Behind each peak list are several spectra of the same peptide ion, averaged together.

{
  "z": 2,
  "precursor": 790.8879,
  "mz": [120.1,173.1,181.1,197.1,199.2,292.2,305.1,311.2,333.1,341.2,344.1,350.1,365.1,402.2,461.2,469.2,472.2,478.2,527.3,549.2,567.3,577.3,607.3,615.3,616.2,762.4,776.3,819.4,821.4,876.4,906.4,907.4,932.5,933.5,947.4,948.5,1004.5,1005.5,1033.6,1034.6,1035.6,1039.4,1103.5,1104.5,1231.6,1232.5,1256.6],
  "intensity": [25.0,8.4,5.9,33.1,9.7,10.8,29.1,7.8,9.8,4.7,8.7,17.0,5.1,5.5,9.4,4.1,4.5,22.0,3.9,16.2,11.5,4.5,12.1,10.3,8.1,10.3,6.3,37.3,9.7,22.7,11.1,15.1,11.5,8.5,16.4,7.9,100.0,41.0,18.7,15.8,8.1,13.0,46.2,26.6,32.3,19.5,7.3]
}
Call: WYQVGAFYPFFR 99%
Share of listed intensity explained: 58%
Bond coverage: 6 of 11
Explained peaks: 469.2: y3, 876.4: y6, 947.4: y7, 1004.5: y8, 1103.5: y9, 1231.6: y10, 350.1: b2, 478.2: b3, 577.3: b4, 305.1: y2-NH3, 333.1: b2-NH3, 461.2: b3-NH3, 549.2: a4 or y4-NH3, 120.1: imm F, 948.5: y7 M+1, 1005.5: y8 M+1, 1104.5: y9 M+1, 1232.5: y10 M+1

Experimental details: Taxonomy: Zea mays. These are HCD spectra. Fragment masses are of low resolution, good to about 0.5 m/z.